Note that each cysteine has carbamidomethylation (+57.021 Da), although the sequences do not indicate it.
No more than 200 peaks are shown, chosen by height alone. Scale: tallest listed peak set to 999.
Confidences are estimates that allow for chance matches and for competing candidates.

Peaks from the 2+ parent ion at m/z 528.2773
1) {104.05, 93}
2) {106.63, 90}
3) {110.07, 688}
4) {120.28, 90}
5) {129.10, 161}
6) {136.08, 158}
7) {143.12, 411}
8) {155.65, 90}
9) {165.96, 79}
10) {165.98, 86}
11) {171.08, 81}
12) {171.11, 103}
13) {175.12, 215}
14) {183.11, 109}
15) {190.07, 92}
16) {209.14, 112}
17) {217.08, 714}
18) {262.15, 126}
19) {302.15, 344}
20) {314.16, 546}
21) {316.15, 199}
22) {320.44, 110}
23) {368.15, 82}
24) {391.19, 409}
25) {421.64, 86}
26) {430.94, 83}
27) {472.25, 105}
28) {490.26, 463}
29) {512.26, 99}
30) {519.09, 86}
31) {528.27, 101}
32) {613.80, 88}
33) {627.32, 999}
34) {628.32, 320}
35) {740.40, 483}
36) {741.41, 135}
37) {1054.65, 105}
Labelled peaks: 175.12 [y1], 391.19 [y3], 490.26 [y4], 627.32 [y5], 314.16 [y5(2+)], 740.40 [y6], 217.08 [b2], 316.15 [b3], 472.25 [y4-H2O], 528.27 [precursor(2+)], 110.07 [immonium H], 741.41 [y6 M+1]
Call: TDVLHVSER, probability 0.99
Molecular formula: C44H74N14O16; Monoisotopic mass: 1054.5407 Da; Precursor error: -0.6 ppm; Explained intensity: 61%; Cleavages seen: 6 of 8; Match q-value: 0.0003; Measured neutral mass: 1054.540 Da

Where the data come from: Sample origin: Bacillus amyloliquefaciens. Recorded for this sample: strain: Ba168 (CGMCC 6462); material: culture supernatant proteins; medium: inorganic nitrogen medium (glucose, ammonium sulfate); time: 72 h; extract: ammonium sulfate precipitate, tryptic digest. Protein digestion was performed with trypsin. For these measurements the instrument was Q Exactive.